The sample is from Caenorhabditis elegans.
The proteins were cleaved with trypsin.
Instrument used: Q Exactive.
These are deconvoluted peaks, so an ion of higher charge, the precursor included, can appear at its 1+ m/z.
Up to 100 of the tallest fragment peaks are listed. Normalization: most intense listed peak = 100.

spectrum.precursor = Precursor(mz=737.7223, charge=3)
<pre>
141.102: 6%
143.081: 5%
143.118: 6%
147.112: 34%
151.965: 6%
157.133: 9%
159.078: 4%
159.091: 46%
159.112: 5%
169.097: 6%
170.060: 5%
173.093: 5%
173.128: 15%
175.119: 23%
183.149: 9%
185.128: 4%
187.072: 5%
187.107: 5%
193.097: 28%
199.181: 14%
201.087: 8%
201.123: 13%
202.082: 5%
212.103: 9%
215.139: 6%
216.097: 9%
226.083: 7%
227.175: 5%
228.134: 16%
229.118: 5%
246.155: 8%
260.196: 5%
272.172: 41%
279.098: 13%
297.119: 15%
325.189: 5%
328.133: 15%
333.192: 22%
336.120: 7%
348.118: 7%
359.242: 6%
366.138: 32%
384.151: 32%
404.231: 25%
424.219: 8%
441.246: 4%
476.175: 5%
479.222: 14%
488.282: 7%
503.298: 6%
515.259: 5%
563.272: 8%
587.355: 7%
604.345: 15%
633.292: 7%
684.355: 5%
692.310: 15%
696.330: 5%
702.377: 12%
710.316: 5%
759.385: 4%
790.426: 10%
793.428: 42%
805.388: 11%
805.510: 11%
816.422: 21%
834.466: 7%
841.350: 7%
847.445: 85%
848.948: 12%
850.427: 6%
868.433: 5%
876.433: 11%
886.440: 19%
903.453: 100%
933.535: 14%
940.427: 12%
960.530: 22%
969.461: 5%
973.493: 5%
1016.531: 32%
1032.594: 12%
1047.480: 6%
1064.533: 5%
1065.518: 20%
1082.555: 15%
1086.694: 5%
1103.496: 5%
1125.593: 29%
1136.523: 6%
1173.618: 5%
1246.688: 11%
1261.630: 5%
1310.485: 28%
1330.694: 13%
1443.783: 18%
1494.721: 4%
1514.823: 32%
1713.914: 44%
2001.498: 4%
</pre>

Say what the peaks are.
y1 at 175.119, y2 at 246.155, y3 at 359.242, b4-NH3 at 424.219, b4 at 441.246, y4 at 488.282, y5 at 587.355, y6 at 702.377, y7 at 816.422, y8-NH3 at 886.440, y8 at 903.453, y9 at 1016.531, b10-H2O at 1064.533, b10-NH3 at 1065.518, b10 at 1082.555

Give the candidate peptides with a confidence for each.
QQLALNLDGELLSNDVEIAR
Confidence in the match: 99%

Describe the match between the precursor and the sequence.
Expected m/z 737.7254; deviation -4.2 ppm.